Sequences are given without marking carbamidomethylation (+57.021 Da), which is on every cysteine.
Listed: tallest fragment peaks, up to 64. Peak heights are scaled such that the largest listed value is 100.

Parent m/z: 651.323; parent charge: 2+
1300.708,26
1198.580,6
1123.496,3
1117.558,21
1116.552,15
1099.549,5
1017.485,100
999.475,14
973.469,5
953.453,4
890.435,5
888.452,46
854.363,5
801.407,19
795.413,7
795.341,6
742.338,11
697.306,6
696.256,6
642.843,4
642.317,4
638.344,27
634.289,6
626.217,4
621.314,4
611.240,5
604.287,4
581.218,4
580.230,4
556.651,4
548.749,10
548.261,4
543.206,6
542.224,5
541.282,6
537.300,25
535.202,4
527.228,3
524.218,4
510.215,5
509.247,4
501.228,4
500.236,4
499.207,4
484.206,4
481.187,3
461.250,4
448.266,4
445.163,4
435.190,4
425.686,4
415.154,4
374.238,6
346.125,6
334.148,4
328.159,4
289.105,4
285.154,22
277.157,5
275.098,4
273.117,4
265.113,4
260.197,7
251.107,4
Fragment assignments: 260.197 (y2); 374.238 (y3); 537.300 (y4); 638.344 (y5); 801.407 (y6); 1017.485 (y8); 509.247 (y8^2+); 1116.552 (y9); 285.154 (b3); 501.228 (b5); 999.475 (y8-H2O); 500.236 (y8-H2O^2+); 484.206 (b5-NH3); 642.317 (precursor-H2O^2+); 481.187 (int(ESYT)); 542.224 (int(YTYN)); 1117.558 (y9 M+1)
Call: NAVESYTYNIK
P(correct): 0.99
Also possible: none found
Modifications: none; Elemental formula: C58H88N14O20; Monoisotopic mass: 1300.6299 Da; Explained intensity: 50%; Bonds covered: 7 of 10; Taxon: Bos taurus; Neutral mass: 1300.631 Da

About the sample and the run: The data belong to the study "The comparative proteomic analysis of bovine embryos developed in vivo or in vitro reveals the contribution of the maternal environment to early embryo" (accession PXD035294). Sampled organism(s): Bos taurus. The study compares the proteome of bovine embryos developed in vivo (recovered from superovulated, inseminated donors) with embryos produced in vitro, to assess the maternal contribution to early development. Pools of 4 grade-1 embryos at five stages (4-6 cell, 8-12 cell, morula, compact morula, blastocyst) were analysed by label-free quantitative nanoLC-MS/MS, with 3-4 pools per origin and stage. Proteins were cut into peptides with trypsin. Which instrument? timsTOF.